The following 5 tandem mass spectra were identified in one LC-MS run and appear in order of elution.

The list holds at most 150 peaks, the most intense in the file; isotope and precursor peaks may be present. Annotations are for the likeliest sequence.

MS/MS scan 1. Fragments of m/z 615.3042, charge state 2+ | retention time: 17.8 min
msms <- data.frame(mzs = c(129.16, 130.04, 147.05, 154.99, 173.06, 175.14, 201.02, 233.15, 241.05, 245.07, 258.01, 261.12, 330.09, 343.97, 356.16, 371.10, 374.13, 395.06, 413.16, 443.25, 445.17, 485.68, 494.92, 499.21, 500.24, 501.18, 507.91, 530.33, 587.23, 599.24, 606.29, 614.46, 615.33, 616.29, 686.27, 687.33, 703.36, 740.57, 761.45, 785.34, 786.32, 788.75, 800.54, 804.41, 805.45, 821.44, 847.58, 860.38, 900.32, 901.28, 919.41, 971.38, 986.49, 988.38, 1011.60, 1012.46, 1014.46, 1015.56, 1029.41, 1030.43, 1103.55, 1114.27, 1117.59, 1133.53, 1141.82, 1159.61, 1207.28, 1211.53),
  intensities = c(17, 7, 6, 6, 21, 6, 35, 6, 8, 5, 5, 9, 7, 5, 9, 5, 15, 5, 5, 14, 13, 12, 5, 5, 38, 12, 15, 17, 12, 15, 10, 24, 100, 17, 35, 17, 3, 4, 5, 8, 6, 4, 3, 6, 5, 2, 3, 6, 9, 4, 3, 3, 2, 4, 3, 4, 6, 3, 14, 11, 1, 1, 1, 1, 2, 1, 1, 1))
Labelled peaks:
147.05 y1
443.25 y4
500.24 y5
599.24 y6
686.27 y7
785.34 y8
900.32 y9
1029.41 y10
201.02 b2
330.09 b3
445.17 b4
258.01 y2-NH3
1012.46 y10-NH3
173.06 a2
606.29 parent-H2O(2+)
501.18 y5 M+1
687.33 y7 M+1
901.28 y9 M+1
1030.43 y10 M+1
Assignment: AEEDVSVGPAQK
Estimated probability: 99%

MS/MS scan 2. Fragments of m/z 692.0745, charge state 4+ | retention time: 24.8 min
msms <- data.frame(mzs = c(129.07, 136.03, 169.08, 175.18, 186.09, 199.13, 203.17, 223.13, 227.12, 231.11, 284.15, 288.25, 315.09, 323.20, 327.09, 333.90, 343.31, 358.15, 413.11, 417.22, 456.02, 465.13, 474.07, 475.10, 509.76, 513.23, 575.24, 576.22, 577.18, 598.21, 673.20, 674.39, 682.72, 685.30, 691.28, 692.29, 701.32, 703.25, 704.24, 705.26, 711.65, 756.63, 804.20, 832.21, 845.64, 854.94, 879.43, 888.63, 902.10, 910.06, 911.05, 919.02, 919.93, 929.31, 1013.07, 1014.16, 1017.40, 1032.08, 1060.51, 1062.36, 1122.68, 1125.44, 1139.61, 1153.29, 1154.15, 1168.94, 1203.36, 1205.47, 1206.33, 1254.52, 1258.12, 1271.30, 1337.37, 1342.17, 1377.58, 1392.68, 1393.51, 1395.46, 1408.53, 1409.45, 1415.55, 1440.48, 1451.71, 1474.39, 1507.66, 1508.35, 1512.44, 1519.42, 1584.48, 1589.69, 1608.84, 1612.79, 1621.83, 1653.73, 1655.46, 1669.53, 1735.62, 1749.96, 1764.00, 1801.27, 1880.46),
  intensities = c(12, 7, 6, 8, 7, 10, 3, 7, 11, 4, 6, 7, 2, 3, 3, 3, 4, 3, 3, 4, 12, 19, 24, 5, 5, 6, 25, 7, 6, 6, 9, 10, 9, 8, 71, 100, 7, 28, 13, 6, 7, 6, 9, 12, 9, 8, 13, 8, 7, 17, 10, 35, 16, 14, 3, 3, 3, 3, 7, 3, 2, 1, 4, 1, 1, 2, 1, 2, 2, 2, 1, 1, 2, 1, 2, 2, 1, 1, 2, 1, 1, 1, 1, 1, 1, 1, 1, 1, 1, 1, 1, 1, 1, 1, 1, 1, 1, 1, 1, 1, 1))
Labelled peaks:
175.18 y1
417.22 y3
474.07 y4
575.24 y5
288.25 y5(2+)
703.25 y7
832.21 y8
929.31 y9
756.63 y14(2+)
186.09 b2
1139.61 b12
1254.52 b13
804.20 b16(2+)
919.02 b18(2+)
1032.08 b20(2+)
1060.51 b21(2+)
456.02 y4-H2O
685.30 y7-H2O
169.08 b2-NH3
910.06 b18-H2O(2+)
845.64 b17-H2O(2+) or b17-NH3(2+)
475.10 y4 M+1
576.22 y5 M+1
704.24 y7 M+1
Assignment: GQGSLGDKDPLADHTNTEPEGATGNQR
Estimated probability: 90%

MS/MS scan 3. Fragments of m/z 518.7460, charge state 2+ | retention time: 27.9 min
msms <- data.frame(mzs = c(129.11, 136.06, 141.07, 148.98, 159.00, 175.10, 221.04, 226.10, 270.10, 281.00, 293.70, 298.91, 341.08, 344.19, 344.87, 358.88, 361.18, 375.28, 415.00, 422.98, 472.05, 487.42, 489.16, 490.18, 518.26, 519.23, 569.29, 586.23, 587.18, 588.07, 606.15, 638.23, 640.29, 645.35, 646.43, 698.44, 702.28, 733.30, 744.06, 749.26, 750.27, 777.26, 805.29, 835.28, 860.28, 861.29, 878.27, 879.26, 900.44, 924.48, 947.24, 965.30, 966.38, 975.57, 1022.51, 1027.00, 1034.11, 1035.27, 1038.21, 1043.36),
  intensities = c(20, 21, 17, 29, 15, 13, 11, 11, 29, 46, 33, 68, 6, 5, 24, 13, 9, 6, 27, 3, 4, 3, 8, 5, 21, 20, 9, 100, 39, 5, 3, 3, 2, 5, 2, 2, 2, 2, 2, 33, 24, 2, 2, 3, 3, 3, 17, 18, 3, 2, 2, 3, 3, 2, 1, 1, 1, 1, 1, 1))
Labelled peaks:
175.10 y1
361.18 y2
489.16 y3
586.23 y4
293.70 y4(2+)
749.26 y5
375.28 y5(2+)
878.27 y6
965.30 y7
344.19 y2-NH3
569.29 y4-NH3
860.28 y6-H2O
861.29 y6-NH3
141.07 b2-H2O
270.10 b3-H2O
136.06 imm. Y
587.18 y4 M+1
Assignment: ASEYPQWR
Estimated probability: 99%

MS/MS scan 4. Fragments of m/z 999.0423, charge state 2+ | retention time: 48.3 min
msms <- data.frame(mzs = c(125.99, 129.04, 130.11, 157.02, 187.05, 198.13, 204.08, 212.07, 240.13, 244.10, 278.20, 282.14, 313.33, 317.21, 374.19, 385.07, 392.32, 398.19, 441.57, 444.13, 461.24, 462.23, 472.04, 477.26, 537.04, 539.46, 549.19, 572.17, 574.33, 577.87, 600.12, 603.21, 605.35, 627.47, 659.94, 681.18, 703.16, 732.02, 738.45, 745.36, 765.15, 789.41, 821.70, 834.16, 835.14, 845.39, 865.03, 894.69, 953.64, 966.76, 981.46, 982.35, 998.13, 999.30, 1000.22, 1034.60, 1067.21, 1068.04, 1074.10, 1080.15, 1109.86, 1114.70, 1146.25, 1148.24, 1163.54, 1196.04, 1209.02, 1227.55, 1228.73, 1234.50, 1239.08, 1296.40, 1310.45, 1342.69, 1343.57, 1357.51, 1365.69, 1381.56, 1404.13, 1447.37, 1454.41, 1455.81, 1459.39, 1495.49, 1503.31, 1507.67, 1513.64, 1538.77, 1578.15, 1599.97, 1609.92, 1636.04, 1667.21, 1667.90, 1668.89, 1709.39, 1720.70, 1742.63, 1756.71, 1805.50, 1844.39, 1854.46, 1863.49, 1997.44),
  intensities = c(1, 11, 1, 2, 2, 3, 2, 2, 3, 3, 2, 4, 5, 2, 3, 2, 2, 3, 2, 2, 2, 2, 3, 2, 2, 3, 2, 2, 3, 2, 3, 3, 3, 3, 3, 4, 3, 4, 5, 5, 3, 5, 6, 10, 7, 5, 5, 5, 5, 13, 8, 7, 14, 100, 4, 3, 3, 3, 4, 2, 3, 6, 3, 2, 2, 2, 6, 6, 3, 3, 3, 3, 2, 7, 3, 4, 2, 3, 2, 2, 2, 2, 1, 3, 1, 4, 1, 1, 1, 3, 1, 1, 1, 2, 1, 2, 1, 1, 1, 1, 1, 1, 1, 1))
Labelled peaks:
374.19 y3
745.36 y7
1114.70 y10
1227.55 y11
1342.69 y12
1455.81 y13
834.16 y15(2+)
157.02 b2
244.10 b3
1234.50 b12-H2O
129.04 a2
1228.73 y11 M+1
1343.57 y12 M+1
Assignment: GVSSPNLDIQLQATQAARK
Estimated probability: 99%

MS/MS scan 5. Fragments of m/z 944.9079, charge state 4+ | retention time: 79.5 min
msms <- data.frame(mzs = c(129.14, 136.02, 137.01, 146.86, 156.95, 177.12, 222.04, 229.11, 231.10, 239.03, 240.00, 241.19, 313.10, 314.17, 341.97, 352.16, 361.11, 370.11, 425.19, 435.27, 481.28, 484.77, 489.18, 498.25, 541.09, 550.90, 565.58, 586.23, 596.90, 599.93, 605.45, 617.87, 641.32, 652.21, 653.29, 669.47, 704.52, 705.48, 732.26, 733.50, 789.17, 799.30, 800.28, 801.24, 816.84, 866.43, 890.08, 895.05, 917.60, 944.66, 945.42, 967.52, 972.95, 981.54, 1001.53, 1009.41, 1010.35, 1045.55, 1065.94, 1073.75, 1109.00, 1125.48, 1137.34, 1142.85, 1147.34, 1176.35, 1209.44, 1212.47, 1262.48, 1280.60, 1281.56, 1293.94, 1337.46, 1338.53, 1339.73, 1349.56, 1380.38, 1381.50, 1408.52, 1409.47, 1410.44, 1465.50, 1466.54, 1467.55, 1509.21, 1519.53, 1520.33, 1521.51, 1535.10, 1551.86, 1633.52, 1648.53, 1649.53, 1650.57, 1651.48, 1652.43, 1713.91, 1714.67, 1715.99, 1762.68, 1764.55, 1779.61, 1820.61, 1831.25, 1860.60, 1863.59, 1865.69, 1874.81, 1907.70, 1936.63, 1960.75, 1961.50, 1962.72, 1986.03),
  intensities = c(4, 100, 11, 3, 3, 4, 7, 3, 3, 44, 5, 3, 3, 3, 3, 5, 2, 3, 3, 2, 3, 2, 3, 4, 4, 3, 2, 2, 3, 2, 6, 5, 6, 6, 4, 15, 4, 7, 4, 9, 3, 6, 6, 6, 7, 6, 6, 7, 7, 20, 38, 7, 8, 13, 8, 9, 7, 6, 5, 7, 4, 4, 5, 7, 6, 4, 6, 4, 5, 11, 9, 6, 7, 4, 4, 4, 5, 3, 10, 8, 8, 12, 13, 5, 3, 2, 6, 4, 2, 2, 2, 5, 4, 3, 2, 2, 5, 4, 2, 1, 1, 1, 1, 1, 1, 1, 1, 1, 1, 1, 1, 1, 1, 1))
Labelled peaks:
239.03 y2
352.16 y3
652.21 b6
799.30 b7
967.52 b9
1209.44 b12
1337.46 b14
669.47 b14(2+)
1408.52 b15
1465.50 b16
733.50 b16(2+)
981.54 b22(2+)
1262.48 b13-H2O
972.95 b22-H2O(2+)
1001.53 b23-H2O(2+)
177.12 a2
1280.60 b13 or b29(2+)
136.02 imm. Y
1338.53 b14 M+1
1409.47 b15 M+1
1466.54 b16 M+1
Assignment: GFGSFRFPAGGQAGAGPSQGAGGGSDGSHFTEEEDDLYG
Estimated probability: 90%

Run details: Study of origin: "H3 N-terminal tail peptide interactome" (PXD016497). Taxonomy: Xenopus laevis. The protease here was trypsin. How were the spectra acquired? On Orbitrap Fusion, using HCD. MS2 resolution: low (0.5 m/z tolerance).